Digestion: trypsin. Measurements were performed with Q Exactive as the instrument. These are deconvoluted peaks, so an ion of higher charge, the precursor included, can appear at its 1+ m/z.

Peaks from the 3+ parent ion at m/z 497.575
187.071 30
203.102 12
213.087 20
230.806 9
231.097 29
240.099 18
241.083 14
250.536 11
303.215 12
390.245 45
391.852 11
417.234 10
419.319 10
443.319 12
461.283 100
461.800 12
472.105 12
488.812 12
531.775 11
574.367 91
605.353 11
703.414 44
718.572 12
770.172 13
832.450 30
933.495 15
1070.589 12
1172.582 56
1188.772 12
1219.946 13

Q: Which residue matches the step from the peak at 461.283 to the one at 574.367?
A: Observed 113.084, residue mass 113.084, matched to leucine or isoleucine (L/I).

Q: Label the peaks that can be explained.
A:
y2: 303.215
y3: 390.245
y4: 461.283
y5: 574.367
y6: 703.414
y7: 832.450
y8: 933.495
y9^2+: 531.775
y10-H2O: 1172.582
int(GE): 187.071
int(ET-CO): 203.102
int(ET-H2O): 213.087
int(ET): 231.097

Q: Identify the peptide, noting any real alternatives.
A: GGGEQETQ[Deamidated]ELASKR (confident)

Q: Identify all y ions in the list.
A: y2, y3, y4, y5, y6, y7, y8 and y9.

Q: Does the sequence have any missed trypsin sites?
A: The enzyme failed to cut after K13, giving a count of 1.